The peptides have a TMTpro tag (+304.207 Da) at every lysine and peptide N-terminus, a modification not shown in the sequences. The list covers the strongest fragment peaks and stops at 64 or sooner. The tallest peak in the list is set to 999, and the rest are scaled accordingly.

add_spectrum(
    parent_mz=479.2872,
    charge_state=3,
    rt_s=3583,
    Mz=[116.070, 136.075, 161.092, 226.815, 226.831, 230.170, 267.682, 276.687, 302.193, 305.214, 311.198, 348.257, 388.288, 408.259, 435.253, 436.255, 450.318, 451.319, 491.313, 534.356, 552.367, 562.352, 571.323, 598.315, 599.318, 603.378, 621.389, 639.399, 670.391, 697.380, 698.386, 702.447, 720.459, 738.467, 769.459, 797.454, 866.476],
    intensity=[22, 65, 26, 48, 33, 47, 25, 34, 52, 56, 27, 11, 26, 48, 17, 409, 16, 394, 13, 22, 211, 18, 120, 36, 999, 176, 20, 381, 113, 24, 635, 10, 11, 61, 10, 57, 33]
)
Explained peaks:
* 136.075 = Y immonium
* 267.682 = y2-H2O++
* 276.687 = y2++
* 305.214 = cleaved tag
* 311.198 = y3-H2O++
* 408.259 = a1
* 436.255 = b1
* 451.319 = y1
* 534.356 = y2-H2O
* 552.367 = y2
* 571.323 = a2
* 599.318 = b2
* 621.389 = y3-H2O
* 639.399 = y3
* 670.391 = a3
* 698.386 = b3
* 720.459 = y4-H2O
* 738.467 = y4
* 769.459 = a4
* 797.454 = b4
* 866.476 = b5-H2O
Best hit: MYVVSTK 0.99
Precursor mass error: -0.3 ppm; Cleavages seen: 6 of 6; Observed mass: 1434.840 Da

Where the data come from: Proteolysis was carried out with trypsin. For these measurements the instrument was Orbitrap Fusion Lumos.